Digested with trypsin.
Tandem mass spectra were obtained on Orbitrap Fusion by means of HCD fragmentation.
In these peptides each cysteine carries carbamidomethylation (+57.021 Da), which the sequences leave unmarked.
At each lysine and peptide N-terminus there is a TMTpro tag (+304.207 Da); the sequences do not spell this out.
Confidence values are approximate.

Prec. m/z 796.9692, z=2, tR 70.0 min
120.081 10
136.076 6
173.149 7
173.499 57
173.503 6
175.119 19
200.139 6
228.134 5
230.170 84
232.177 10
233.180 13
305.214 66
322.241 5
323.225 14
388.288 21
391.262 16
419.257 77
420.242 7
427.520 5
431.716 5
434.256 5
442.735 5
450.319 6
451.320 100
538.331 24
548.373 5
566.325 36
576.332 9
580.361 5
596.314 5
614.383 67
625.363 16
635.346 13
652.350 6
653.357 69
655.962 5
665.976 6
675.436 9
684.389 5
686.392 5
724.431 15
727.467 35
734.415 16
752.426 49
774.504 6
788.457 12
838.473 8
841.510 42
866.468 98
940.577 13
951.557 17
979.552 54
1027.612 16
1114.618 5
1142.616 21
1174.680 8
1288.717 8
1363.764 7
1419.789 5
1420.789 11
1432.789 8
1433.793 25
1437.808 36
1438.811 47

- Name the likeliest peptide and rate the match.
  NFSVNLYK (99%)

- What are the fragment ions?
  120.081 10 imm. F
136.076 6 imm. Y
173.149 7 unknown
173.499 57 unknown
173.503 6 unknown
175.119 19 unknown
200.139 6 NL-CO internal
228.134 5 NL internal
230.170 84 unknown
232.177 10 unknown
233.180 13 unknown
305.214 66 tag ion
322.241 5 unknown
323.225 14 unknown
388.288 21 unknown
391.262 16 a1
419.257 77 b1
420.242 7 unknown
427.520 5 unknown
431.716 5 unknown
434.256 5 unknown
442.735 5 unknown
450.319 6 unknown
451.320 100 y1
538.331 24 a2
548.373 5 unknown
566.325 36 b2
576.332 9 unknown
580.361 5 unknown
596.314 5 unknown
614.383 67 y2
625.363 16 a3
635.346 13 b3-H2O
652.350 6 unknown
653.357 69 b3
655.962 5 unknown
665.976 6 unknown
675.436 9 unknown
684.389 5 unknown
686.392 5 unknown
724.431 15 a4
727.467 35 y3
734.415 16 b4-H2O
752.426 49 b4
774.504 6 unknown
788.457 12 parent-NH3^2
838.473 8 a5
841.510 42 y4
866.468 98 b5
940.577 13 y5
951.557 17 a6
979.552 54 b6
1027.612 16 y6
1114.618 5 a7
1142.616 21 b7
1174.680 8 y7
1288.717 8 unknown
1363.764 7 unknown
1419.789 5 unknown
1420.789 11 unknown
1432.789 8 unknown
1433.793 25 unknown
1437.808 36 unknown
1438.811 47 unknown

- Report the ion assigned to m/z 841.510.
  The signal at m/z 841.510 is annotated y4: the last 4 residues (NLYK), charge 1+.

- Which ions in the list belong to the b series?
  b1, b2, b3, b4, b5, b6 and b7.